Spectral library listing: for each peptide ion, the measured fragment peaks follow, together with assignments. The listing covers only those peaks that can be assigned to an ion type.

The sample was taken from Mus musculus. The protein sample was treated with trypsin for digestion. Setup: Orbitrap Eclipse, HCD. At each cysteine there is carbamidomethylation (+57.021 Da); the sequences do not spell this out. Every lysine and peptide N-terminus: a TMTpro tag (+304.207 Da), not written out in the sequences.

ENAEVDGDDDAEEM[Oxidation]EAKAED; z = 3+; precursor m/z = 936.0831
288.083(19%) = internal DGD
305.215(45%) = intact tag
387.153(10%) = internal VDGD
403.110(17%) = internal DGDD
434.257(14%) = b1
548.300(25%) = b2
619.337(35%) = b3
633.387(17%) = internal EAK
704.427(17%) = internal EAKA
720.388(10%) = a4
748.379(100%) = b4
748.420(9%) = y4-H2O
766.426(25%) = y4
780.425(15%) = internal M[Oxidation]EAK
819.455(10%) = y5-H2O
837.466(28%) = y5
847.447(51%) = b5
962.473(43%) = b6
966.506(13%) = y6
1019.498(12%) = b7
1134.517(18%) = b8
1249.544(14%) = b9
1364.578(16%) = b10
1435.612(12%) = b11
Confidence: 0.99

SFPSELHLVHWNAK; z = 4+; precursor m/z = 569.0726
110.071(82%) = imm. H
120.081(34%) = imm. F
159.092(91%) = imm. W
223.155(9%) = internal LH-CO
237.135(9%) = internal VH
251.150(25%) = internal LH
296.151(5%) = internal HW-CO
305.215(21%) = intact tag
324.145(7%) = internal HW
350.218(20%) = internal HLV
364.234(9%) = internal LHL
392.246(55%) = b1
403.230(5%) = y4-NH3^2+
436.921(8%) = y8^3+
438.188(4%) = internal HWN
451.320(79%) = y1
467.225(4%) = internal SELH
480.273(19%) = y5^2+
487.277(8%) = internal HLVH
511.320(20%) = a2
521.304(12%) = b2-H2O
522.357(62%) = y2
529.806(6%) = y6^2+
539.315(100%) = b2
542.791(6%) = b7-H2O^2+
551.796(84%) = b7^2+
577.835(6%) = y7-NH3^2+
584.643(5%) = b12^3+
586.349(9%) = y7^2+
608.338(61%) = b8^2+
619.373(10%) = y3-NH3
636.399(70%) = y3
646.366(4%) = y8-NH3^2+
654.878(22%) = y8^2+
657.872(44%) = b9^2+
677.361(6%) = internal PSELHL
705.388(21%) = b4-H2O
711.420(7%) = y9^2+
723.399(18%) = b4
726.401(17%) = b10^2+
805.451(5%) = y4-NH3
822.478(29%) = y4
824.446(13%) = a5
834.429(7%) = b5-H2O
852.441(70%) = b5
867.982(9%) = y12^2+
937.530(6%) = a6
959.536(23%) = y5
965.524(63%) = b6
1058.604(10%) = y6
1102.584(7%) = b7
1314.734(6%) = b9
Confidence: 0.99